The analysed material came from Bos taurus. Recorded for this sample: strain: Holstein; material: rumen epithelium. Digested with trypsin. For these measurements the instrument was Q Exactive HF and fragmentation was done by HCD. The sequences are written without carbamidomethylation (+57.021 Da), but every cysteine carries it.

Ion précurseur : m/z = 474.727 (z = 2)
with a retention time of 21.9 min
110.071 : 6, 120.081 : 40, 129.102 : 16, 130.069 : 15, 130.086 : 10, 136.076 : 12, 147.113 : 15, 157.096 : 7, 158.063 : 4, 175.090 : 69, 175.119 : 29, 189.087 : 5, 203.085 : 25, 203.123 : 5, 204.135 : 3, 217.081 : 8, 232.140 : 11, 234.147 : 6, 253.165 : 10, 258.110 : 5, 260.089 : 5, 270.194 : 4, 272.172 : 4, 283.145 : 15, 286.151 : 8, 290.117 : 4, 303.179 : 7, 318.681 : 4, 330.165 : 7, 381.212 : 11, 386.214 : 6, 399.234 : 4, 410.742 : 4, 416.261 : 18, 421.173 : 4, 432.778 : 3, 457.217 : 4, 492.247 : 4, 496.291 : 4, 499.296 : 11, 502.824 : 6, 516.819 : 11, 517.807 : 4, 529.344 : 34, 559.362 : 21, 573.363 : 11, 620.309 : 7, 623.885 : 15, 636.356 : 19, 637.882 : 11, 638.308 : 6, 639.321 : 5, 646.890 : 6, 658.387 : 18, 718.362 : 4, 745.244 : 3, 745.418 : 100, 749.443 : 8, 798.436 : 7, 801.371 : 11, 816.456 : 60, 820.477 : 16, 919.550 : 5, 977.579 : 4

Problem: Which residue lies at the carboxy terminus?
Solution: Lysine (K)

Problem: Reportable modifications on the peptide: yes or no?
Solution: No, nothing to report.

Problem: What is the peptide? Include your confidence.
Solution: FYEQFSK
Reliability: 99%

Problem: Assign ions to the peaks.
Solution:
- 147.113: y1
- 234.147: y2
- 381.212: y3
- 638.308: y5
- 801.371: y6
- 129.102: y1-H2O
- 130.086: y1-NH3
- 492.247: y4-NH3
- 620.309: y5-H2O
- 283.145: a2
- 120.081: immonium F
- 136.076: immonium Y
Likely interfering peptide: MASELLQR, 2+, precursor 474.25. Ions: y1 175.119, b2 203.085, b3 290.117, y2 303.179, y3 416.261, y4 529.344, y5 658.387, y6 745.418, y7 816.456